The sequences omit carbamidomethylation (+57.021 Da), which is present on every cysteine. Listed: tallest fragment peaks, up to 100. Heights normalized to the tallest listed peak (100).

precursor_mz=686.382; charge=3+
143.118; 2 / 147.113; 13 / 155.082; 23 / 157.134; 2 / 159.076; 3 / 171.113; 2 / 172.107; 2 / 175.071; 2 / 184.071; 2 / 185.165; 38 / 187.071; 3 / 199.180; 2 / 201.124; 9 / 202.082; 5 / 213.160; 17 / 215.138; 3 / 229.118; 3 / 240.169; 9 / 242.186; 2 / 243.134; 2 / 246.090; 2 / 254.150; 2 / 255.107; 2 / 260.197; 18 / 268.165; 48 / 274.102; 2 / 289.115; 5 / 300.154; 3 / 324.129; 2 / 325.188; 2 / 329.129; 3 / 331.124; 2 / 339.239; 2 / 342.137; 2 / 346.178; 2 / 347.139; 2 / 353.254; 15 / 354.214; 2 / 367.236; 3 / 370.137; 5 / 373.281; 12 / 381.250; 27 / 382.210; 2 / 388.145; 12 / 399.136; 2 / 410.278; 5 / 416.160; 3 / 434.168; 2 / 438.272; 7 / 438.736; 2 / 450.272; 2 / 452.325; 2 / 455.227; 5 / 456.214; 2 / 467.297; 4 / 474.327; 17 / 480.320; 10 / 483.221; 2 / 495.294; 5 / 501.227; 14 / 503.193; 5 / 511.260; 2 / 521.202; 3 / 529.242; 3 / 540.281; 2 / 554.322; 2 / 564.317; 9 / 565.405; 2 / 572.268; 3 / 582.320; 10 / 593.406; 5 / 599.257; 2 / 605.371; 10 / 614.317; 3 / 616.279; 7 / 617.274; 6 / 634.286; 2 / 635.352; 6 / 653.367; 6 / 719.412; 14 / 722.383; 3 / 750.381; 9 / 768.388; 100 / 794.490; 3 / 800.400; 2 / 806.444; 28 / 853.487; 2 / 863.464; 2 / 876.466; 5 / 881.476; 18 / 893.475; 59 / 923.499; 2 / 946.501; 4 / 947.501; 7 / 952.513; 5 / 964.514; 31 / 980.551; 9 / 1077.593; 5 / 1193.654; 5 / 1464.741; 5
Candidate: VLPGLLGGSADLASSNMTLLK
Estimated probability: 0.99
PTMs: none
Calculated mass: 2056.1238 Da
Bonds covered: 14 of 20
Order not fixed by the main ion series: V1-L2, P3-G4, G7-D11
Peak labels:
y1 +K	147.113
y2 +L	260.197
y3 +L	373.281
y4 +T	474.327
y5 +M	605.371
y6 +N	719.412
y7 +S	806.444
y8 +S	893.475
y9 +A	964.514
y10 +L	1077.593
y15	1464.741
b2 +VL	213.160
b4 +PG	367.236
b5 +L	480.320
b6 +L	593.406
b11	980.551
y2-H2O	242.186
y8-NH3^2	438.736
y9-H2O	946.501
y9-NH3	947.501
a2	185.165
a4	339.239
a5	452.325
a6	565.405
internal GGS-H2O	184.071
internal GGS	202.082
internal LPG	268.165
internal SAD	274.102
internal SSN	289.115
internal ADL	300.154
internal NMT-H2O	329.129
internal GSAD	331.124
internal MTL	346.178
internal NMT	347.139
internal LPGL	381.250
internal SNMT	434.168
internal PGLLG	438.272
internal PGLLGG	495.294

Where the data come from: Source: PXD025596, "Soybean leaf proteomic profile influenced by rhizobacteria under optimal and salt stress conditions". The analysed material came from Glycine max. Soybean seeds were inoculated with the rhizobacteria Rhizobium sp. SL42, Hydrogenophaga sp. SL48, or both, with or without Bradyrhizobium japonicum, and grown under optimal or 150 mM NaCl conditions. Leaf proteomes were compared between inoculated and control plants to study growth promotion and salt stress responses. The sample: material: leaf; setting: growth chamber, vermiculite; time: 28 days after planting. Digestion enzyme: trypsin. The mass spectrometer used for acquisition was Q Exactive HF.